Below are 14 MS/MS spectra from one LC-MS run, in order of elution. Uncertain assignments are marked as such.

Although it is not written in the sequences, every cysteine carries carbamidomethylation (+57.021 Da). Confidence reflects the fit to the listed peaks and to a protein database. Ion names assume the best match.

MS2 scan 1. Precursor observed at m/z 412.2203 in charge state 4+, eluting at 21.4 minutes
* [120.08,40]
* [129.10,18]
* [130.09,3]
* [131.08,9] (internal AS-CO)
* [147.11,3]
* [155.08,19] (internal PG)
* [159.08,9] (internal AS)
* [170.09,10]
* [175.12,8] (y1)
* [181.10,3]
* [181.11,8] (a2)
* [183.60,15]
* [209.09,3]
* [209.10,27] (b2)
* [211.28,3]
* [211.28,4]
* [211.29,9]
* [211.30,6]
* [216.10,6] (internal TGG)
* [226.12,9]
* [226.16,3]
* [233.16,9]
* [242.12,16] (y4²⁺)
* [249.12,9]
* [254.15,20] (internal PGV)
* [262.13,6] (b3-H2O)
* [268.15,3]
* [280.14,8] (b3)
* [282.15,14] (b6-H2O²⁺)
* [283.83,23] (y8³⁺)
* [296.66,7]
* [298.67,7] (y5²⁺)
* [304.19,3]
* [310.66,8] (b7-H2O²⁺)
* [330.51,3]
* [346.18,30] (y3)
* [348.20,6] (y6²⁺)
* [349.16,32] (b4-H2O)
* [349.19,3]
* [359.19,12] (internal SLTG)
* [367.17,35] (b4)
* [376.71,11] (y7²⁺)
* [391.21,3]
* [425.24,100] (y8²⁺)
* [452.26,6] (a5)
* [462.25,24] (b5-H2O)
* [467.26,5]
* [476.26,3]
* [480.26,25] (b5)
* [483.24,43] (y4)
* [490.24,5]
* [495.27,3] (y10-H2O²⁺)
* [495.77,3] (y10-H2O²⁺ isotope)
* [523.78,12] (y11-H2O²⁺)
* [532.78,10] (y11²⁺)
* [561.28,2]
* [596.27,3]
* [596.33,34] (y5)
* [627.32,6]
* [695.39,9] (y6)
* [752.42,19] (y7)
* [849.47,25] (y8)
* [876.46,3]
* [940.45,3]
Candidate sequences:
1. HAASLTGGTPGVLHGNR at M+1 (confidence 0.99)

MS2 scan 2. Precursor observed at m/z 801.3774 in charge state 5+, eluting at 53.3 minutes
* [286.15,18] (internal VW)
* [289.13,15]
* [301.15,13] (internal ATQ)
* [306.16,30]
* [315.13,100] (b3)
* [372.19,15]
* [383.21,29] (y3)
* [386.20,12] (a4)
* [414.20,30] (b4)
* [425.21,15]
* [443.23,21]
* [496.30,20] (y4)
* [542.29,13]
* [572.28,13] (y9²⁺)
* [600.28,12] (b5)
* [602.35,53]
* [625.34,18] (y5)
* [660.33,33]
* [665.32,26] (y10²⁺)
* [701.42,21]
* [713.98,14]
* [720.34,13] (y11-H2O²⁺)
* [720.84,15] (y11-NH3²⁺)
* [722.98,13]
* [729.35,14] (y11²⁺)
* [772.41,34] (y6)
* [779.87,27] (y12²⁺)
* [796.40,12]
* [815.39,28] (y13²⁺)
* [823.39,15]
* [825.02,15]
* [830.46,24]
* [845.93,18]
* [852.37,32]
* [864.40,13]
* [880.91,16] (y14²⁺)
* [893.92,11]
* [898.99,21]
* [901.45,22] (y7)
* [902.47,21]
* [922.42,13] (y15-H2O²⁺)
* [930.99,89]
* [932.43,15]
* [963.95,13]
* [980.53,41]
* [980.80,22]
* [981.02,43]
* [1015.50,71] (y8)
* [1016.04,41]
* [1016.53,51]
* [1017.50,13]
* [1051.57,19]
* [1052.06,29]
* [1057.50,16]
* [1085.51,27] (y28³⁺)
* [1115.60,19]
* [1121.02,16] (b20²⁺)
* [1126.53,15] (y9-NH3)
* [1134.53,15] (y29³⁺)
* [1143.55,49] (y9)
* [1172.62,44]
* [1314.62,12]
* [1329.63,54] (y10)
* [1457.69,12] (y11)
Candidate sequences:
1. GEQVWFSEVSPRPHDTGMVTMATQWQNEFELHAR at M+2 (confidence 0.90)

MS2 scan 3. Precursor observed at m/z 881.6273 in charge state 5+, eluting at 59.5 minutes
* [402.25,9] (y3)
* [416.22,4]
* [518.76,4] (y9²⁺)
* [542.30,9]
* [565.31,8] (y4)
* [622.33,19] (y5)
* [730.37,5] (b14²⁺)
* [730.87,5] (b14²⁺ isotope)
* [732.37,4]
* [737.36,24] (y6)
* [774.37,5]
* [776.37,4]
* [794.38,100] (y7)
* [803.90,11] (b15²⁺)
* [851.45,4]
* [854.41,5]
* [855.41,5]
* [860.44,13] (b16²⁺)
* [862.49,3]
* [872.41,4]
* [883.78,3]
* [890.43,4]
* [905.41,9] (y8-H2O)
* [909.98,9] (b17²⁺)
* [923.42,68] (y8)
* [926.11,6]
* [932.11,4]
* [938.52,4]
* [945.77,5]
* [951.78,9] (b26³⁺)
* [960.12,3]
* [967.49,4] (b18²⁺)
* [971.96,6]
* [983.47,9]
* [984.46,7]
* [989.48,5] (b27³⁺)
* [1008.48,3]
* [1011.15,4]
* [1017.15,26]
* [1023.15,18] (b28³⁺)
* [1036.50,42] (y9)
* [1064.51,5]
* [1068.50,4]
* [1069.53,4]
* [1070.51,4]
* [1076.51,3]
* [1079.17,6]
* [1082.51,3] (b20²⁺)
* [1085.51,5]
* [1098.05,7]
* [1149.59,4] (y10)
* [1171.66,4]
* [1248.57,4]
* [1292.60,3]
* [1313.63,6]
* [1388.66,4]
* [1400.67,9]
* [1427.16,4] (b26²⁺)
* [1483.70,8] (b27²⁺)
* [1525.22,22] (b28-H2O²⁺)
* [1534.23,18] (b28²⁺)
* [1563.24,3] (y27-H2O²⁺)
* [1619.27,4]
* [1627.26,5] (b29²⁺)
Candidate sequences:
1. TATPNPTPHRGETVFIVDDDEAMRDSLTWLLEGN[+0.9840]GYQVR at M+2 (confidence 0.90)

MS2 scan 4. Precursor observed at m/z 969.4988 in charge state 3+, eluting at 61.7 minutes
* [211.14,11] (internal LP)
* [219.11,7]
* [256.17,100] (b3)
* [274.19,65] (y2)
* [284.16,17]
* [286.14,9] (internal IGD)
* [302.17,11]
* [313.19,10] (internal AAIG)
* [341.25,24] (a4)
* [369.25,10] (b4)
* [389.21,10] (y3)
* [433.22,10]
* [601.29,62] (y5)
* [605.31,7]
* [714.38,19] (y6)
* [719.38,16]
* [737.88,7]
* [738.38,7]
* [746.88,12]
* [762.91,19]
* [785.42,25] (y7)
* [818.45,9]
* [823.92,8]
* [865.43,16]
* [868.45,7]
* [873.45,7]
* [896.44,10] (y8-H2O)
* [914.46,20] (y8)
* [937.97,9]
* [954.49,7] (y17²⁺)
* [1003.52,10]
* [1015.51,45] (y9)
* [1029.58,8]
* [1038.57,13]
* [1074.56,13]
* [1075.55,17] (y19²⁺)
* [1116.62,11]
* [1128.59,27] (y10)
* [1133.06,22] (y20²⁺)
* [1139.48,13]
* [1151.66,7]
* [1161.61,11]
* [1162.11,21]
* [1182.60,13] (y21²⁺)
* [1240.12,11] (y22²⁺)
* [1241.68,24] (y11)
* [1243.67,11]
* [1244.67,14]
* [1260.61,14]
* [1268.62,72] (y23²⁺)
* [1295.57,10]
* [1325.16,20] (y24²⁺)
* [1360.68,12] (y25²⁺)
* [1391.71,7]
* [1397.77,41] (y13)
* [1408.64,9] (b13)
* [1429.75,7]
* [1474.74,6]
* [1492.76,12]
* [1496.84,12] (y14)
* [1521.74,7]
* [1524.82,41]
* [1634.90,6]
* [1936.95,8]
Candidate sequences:
1. IAAIGDVDELNCHVGVLLTEALPDDVR at M+2 (confidence 0.99)

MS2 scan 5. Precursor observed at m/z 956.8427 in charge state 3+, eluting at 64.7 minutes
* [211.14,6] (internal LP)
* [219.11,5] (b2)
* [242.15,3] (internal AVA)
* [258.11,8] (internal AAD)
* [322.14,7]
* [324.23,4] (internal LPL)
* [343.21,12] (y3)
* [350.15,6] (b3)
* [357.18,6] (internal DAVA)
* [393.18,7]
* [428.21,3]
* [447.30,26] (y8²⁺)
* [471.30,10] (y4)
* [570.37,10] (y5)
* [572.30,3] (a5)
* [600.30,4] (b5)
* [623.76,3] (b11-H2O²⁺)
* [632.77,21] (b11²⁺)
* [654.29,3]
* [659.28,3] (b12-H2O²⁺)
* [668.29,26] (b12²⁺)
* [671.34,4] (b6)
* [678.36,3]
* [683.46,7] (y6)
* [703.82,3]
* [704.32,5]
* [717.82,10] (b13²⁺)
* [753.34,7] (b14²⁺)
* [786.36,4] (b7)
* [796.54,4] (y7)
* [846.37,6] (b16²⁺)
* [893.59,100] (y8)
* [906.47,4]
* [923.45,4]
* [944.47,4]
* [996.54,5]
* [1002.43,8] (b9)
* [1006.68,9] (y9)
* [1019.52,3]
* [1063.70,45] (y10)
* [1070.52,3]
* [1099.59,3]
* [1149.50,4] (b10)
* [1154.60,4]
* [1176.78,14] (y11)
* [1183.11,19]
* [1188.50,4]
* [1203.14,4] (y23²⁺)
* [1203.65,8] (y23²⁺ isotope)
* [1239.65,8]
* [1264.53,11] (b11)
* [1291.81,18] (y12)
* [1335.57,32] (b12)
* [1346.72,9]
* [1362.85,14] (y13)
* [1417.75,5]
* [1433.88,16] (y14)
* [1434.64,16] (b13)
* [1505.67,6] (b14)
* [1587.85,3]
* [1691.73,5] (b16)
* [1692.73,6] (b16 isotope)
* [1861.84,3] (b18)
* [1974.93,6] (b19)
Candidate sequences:
1. FAMLHADTDFDAVAADLGLPLIVKPAR at M+1 (confidence 0.99)

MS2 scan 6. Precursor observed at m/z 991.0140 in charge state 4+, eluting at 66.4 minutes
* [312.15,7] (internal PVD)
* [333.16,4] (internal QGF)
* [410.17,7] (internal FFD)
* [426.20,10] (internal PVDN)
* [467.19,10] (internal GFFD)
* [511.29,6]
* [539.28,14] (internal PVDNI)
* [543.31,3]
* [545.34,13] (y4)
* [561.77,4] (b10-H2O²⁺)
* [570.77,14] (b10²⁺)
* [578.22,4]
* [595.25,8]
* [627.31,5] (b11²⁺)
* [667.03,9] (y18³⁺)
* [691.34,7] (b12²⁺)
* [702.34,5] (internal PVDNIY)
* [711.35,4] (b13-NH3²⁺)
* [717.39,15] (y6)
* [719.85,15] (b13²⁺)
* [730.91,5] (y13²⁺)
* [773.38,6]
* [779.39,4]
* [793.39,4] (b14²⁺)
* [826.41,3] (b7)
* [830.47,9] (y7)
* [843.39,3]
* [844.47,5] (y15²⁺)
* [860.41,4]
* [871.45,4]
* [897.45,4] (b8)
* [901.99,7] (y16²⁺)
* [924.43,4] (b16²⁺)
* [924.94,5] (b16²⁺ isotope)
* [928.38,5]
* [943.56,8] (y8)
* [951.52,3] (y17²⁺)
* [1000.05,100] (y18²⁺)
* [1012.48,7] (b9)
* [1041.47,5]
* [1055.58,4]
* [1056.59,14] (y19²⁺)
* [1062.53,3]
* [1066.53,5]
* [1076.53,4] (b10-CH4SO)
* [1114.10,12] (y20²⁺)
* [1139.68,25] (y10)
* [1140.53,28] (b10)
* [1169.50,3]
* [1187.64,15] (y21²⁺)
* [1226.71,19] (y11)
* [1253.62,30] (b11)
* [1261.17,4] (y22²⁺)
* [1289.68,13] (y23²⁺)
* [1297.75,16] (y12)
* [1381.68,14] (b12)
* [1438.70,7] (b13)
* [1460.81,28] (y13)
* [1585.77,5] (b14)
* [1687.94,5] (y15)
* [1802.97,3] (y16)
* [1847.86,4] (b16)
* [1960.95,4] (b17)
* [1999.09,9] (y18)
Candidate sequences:
1. VLTM[+15.9949]DLHADQIQGFFDIPVDNIYASPVLLGDLREK at M+2 (confidence 0.99)

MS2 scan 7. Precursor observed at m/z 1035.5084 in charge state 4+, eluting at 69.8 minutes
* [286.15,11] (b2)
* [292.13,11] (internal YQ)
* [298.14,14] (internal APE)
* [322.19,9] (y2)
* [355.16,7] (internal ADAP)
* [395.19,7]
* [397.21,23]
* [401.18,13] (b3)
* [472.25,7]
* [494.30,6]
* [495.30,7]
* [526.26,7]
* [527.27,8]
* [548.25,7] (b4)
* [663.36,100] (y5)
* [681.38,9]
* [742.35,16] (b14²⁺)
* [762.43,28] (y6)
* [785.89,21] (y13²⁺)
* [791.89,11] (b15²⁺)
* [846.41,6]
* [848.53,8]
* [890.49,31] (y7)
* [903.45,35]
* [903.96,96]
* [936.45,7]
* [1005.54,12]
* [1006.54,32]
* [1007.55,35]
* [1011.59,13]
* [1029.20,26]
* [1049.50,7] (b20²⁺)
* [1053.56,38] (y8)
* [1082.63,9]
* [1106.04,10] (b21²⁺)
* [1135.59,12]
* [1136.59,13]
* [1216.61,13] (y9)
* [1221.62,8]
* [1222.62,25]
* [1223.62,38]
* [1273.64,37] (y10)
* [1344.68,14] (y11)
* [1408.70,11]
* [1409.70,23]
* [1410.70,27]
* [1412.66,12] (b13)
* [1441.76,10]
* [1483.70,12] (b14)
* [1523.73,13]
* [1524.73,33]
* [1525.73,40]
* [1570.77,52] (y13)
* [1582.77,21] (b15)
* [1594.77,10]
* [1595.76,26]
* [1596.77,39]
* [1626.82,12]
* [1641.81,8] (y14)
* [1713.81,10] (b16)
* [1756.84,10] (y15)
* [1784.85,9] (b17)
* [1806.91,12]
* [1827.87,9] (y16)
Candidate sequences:
1. VWDFVSDAQHAGVAVMAQGQIVADAPEAGYYQVPMLFR at M+2 (confidence 0.99)

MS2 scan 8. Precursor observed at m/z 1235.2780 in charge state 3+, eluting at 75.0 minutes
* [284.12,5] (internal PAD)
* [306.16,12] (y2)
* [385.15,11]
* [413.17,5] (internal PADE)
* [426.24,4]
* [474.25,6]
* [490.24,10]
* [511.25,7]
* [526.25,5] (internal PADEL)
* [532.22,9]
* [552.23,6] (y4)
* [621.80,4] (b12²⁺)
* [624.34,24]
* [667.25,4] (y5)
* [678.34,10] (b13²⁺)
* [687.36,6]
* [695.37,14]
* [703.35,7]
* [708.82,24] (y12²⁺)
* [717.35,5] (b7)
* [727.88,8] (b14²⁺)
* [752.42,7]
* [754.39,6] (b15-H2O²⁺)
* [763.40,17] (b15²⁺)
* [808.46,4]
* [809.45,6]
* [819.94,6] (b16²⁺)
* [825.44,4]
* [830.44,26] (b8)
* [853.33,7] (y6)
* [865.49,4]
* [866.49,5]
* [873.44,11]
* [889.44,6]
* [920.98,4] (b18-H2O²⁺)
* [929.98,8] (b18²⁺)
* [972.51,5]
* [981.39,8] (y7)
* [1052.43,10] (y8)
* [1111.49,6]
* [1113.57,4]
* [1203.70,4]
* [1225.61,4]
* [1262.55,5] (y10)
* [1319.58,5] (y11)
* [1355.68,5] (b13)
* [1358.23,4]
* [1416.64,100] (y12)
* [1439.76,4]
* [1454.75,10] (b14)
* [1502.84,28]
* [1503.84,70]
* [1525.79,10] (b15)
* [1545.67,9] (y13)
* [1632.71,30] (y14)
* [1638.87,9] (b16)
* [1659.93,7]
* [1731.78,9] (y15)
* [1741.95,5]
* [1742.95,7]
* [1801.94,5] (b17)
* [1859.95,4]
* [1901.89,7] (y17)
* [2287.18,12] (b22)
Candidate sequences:
1. TRDGSTVLPADELVALYGLVSEPGPIAQWDMDMR at M+1 (confidence 0.99)

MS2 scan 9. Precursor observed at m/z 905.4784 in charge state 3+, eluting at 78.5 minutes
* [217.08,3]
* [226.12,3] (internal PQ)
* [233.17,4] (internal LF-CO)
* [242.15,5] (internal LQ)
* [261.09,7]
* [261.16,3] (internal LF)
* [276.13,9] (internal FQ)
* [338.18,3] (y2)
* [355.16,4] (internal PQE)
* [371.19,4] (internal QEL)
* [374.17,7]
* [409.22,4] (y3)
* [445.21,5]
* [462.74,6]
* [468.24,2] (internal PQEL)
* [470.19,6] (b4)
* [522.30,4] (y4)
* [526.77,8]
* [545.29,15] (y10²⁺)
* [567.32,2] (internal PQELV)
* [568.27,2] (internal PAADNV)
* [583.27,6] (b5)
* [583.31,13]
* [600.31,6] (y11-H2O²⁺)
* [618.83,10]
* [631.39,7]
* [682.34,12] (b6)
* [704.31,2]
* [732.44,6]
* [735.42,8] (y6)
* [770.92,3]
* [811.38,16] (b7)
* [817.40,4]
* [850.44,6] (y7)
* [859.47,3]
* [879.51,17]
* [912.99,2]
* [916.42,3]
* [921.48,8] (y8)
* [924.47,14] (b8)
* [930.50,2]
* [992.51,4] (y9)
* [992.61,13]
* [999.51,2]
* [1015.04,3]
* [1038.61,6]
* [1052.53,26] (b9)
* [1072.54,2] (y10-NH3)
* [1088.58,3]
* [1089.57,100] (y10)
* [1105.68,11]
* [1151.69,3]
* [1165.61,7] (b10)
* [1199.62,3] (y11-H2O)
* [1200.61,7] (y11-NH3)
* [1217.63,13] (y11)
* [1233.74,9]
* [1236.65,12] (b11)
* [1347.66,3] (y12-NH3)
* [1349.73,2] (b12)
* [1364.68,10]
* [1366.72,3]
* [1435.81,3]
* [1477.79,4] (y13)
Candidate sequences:
1. DPQELVELQIALFQPAADNVLAYR at M+1 (confidence 0.98)

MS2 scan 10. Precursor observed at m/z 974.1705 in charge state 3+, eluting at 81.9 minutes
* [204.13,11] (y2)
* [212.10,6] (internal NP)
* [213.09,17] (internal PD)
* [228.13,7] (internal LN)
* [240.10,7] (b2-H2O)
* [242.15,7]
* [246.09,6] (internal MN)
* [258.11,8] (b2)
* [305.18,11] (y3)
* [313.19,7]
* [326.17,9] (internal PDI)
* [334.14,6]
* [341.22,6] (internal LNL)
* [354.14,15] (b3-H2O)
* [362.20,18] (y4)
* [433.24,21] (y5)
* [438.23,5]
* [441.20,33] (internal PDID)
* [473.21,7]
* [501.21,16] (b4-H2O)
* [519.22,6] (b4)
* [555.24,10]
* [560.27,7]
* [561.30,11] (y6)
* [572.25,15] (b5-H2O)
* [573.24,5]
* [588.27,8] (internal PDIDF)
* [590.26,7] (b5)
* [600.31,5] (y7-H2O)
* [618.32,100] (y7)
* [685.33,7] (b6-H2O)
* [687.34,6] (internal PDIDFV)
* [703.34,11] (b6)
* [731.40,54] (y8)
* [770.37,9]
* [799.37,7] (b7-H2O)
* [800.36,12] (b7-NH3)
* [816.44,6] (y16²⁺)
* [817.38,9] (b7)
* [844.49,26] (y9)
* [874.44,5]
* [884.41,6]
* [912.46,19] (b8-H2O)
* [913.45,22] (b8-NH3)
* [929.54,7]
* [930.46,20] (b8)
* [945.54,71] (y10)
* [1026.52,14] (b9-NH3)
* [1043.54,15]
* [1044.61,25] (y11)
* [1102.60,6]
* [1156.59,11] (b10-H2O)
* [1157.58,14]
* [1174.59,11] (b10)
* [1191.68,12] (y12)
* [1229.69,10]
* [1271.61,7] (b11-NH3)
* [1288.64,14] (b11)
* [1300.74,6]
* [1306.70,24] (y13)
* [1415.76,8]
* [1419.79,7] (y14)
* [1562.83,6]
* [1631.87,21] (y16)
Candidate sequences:
1. EQNFALNLLMNPDIDFVTLLGQAGTGK at M+1 (confidence 0.99)

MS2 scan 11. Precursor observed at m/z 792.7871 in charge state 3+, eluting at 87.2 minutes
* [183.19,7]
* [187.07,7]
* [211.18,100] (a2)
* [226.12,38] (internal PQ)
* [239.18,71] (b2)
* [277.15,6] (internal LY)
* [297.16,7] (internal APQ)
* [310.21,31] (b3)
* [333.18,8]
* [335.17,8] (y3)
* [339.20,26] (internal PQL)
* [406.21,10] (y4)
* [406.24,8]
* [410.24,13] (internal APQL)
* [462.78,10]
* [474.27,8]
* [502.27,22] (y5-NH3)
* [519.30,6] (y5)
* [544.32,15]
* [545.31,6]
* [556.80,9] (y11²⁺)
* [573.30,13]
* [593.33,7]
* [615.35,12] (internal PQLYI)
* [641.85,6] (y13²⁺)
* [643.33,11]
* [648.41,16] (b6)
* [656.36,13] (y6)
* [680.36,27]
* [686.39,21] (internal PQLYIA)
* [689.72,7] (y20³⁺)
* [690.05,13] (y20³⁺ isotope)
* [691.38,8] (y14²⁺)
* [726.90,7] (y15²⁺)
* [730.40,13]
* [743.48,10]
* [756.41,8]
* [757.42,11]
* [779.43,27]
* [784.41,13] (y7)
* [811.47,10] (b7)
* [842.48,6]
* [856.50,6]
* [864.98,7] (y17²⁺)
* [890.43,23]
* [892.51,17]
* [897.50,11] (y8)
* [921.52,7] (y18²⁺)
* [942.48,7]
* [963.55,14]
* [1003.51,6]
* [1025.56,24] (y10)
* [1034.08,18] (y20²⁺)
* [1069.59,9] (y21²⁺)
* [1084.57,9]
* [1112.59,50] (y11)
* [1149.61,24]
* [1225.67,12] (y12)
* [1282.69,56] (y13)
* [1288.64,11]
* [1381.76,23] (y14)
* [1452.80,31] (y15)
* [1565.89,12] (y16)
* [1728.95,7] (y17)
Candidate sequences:
1. [+26.0157]-IVAPQLYIAVGISGAIQHLAGMK (confidence 0.70)
2. anything else (confidence 0.30)

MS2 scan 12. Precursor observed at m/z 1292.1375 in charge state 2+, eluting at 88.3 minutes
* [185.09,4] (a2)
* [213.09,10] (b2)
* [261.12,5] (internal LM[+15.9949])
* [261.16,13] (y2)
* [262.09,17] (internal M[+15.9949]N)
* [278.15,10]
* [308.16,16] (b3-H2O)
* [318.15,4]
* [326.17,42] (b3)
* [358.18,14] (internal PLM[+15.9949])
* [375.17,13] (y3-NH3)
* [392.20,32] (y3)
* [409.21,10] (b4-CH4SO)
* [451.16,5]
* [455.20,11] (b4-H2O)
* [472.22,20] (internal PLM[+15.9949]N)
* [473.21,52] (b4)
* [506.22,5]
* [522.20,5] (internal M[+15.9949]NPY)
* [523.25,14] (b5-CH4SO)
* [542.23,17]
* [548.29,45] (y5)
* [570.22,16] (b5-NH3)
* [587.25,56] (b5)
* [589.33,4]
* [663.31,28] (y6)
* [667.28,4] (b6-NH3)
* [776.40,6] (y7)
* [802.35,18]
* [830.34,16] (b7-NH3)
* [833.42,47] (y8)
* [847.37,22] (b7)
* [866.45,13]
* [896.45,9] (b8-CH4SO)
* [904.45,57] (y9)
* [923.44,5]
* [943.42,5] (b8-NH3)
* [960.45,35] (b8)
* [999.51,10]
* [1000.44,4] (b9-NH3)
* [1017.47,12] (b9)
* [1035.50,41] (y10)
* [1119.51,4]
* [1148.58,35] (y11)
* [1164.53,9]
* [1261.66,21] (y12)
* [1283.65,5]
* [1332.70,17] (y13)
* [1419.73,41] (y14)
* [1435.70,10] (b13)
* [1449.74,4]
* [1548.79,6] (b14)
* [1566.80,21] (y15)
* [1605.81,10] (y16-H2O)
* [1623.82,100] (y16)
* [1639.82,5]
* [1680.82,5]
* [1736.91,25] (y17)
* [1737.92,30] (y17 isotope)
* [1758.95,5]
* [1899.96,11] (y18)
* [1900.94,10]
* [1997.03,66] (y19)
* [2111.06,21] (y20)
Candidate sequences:
1. DPLM[+15.9949]NPYLGFSALLMAGLDGVMNK (confidence 0.99)

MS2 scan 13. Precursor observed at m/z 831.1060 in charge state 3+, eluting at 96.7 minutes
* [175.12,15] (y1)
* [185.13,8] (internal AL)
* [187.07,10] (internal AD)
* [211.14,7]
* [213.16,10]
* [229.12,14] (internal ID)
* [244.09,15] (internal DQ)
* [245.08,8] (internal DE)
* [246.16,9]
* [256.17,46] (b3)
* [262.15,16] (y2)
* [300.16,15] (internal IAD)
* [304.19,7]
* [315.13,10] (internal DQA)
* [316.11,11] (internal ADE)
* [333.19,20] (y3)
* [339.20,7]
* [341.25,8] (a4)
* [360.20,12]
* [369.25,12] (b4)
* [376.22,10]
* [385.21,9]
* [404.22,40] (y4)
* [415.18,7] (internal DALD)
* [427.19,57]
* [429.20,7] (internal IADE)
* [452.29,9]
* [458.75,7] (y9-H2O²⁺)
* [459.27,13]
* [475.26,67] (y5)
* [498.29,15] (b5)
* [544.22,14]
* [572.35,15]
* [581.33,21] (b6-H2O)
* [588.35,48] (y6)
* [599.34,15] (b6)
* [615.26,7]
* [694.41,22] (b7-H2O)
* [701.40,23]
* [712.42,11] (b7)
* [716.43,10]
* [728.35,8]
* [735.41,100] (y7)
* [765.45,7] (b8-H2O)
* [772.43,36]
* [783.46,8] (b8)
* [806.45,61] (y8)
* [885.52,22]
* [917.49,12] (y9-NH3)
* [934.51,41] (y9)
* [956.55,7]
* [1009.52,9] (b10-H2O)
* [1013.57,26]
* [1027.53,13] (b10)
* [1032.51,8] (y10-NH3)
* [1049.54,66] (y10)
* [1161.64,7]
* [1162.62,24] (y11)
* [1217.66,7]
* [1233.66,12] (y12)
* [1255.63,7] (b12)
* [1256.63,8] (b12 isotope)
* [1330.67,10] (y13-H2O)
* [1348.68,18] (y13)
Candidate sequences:
1. AALLETIADEIDALDQAFIAAASR at M+3 (confidence 0.99)

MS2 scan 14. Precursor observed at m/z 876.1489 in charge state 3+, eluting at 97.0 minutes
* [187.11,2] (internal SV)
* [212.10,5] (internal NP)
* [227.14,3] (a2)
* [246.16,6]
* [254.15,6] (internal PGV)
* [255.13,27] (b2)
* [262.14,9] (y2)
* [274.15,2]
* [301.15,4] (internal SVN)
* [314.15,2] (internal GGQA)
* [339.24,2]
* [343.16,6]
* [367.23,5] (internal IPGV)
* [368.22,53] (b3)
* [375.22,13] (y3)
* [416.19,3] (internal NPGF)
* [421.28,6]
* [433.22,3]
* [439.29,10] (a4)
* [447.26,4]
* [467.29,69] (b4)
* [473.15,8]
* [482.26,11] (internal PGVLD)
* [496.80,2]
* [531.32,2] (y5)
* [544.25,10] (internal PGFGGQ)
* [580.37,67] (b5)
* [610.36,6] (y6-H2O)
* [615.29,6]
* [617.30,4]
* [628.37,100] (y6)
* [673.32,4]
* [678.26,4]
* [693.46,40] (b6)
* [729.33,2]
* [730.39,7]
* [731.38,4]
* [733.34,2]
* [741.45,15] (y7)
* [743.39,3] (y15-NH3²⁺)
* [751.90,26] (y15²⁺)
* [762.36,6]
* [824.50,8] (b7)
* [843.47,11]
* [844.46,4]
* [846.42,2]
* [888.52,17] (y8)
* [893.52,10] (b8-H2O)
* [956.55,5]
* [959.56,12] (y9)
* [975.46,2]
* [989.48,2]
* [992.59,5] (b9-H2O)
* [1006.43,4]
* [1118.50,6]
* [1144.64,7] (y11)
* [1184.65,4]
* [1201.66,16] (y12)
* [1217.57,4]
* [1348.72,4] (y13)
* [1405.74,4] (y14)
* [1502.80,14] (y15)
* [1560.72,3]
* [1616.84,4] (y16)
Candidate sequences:
1. [+26.0157]-LDLVLLMSVNPGFGGQAFIPGVLDK (confidence 0.90)

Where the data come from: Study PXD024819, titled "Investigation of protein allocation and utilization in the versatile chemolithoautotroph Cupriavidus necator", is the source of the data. Species: Cupriavidus necator H16. The study asks how the chemolithoautotroph Cupriavidus necator H16 allocates its proteome across growth conditions. Cells were grown in chemostats limited by fructose, formate, succinate or ammonium, with the dilution (growth) rate raised stepwise from 0.05 to 0.25 per hour. Steady-state proteomes were quantified label-free and used to constrain a resource balance analysis model. Bead-beating lysis in urea/TEAB, DTT reduction, chloroacetamide alkylation, Lys-C and trypsin digestion, SPE cleanup; nanoLC C18 (50 cm) 90 min gradient on Q Exactive HF, data-dependent top-8 acquisition, label-free. Recorded for this sample: strain: H16 (DSM 428); genome: GCA_000009285.2; material: whole cells; setting: chemostat steady state; medium: minimal medium, ammonium limitation (fructose carbon source); dilution rate: 0.20 per hour. The sample was digested using trypsin. These are HCD spectra acquired on Q Exactive HF.